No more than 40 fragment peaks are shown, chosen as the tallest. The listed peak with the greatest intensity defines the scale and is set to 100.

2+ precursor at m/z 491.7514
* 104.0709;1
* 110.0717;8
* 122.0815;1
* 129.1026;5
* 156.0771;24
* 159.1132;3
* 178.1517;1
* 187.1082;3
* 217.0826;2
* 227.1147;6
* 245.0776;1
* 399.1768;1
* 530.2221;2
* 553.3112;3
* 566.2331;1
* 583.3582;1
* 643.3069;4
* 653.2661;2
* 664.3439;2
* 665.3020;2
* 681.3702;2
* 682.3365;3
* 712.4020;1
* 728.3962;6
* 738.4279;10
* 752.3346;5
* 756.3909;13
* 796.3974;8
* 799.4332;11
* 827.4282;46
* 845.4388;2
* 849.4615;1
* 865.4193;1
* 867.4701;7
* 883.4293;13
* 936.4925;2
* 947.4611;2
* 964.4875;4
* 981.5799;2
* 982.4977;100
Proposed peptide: DEERLLAH
Conf.: 0.99
Close rivals: none in contention
Formula: C41H67N13O15
Cleavages seen: 6 of 7
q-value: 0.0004
From protein: DNA-binding protein REPIN1 (REPIN1, Q9BWE0)
Location: 554-561
Labelled peaks: y1 (156.08), y2 (227.11), y6 (738.43), y7 (867.47), b2 (245.08), b4 (530.22), b5 (643.31), b6 (756.39), b7 (827.43), y7-H2O (849.46), a2 (217.08), a6 (728.40), a7 (799.43), precursor (982.50), immonium H (110.07)

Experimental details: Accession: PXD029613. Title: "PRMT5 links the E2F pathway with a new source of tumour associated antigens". Material from Homo sapiens was analysed. Sample conditions: strain: HCT116; material: colon cancer cells. No digest: the peptides were measured without adding a protease. Spectra were acquired on Orbitrap Fusion Lumos.